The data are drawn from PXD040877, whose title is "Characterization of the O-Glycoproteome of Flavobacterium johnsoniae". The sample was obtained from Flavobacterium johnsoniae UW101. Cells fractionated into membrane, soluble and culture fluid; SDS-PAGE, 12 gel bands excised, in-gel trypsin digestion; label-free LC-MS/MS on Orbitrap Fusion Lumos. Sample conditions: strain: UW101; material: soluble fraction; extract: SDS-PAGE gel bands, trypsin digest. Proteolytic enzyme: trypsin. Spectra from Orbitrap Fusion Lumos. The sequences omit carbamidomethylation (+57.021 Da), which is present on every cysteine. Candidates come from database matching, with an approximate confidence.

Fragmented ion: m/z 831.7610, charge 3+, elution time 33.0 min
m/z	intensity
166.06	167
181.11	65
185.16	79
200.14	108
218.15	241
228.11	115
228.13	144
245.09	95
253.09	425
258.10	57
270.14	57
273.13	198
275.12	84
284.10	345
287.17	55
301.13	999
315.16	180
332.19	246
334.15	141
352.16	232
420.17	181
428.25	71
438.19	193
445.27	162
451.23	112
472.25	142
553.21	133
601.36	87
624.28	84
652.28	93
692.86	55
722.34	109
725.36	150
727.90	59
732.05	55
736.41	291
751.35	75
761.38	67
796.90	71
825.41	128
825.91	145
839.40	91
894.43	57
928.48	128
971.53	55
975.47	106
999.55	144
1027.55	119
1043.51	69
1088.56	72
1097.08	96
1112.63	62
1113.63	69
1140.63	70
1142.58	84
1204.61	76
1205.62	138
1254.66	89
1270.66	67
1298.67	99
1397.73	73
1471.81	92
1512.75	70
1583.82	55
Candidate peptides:
* YHHDVVGVN[Deamidated]SRLDSIQAGVLNAK 0.98
Elemental formula: C108H173N33O35
Precursor error: -6.4 ppm
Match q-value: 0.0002
Source protein: DegT/DnrJ/EryC1/StrS aminotransferase (Fjoh_1727, A5FJ51)
Taxon: Flavobacterium johnsoniae
Precursor neutral mass: 2492.261 Da
Order taken from the database: Y1-H2, G7-N9, S10-A17, A22-K23
Ion assignments:
166.06	167	none
181.11	65	none
185.16	79	none
200.14	108	y2-H2O
218.15	241	y2
228.11	115	none
228.13	144	internal LN
245.09	95	none
253.09	425	internal HD
258.10	57	none
270.14	57	none
273.13	198	a2
275.12	84	internal HH
284.10	345	none
287.17	55	none
301.13	999	b2
315.16	180	y3-NH3
332.19	246	y3
334.15	141	none
352.16	232	internal HDV
420.17	181	b3-H2O
428.25	71	y4-NH3
438.19	193	b3
445.27	162	y4
451.23	112	internal HDVV
472.25	142	internal N[Deamidated]SRL
553.21	133	b4
601.36	87	y6
624.28	84	a5
652.28	93	b5
692.86	55	none
722.34	109	none
725.36	150	none
727.90	59	y14-NH3++
732.05	55	none
736.41	291	y14++
751.35	75	b6
761.38	67	none
796.90	71	none
825.41	128	none
825.91	145	none
839.40	91	none
894.43	57	none
928.48	128	none
971.53	55	none
975.47	106	b18++
999.55	144	none
1027.55	119	none
1043.51	69	none
1088.56	72	y21-NH3++
1097.08	96	y21++
1112.63	62	none
1113.63	69	none
1140.63	70	none
1142.58	84	none
1204.61	76	none
1205.62	138	none
1254.66	89	none
1270.66	67	none
1298.67	99	none
1397.73	73	none
1471.81	92	y14
1512.75	70	none
1583.82	55	none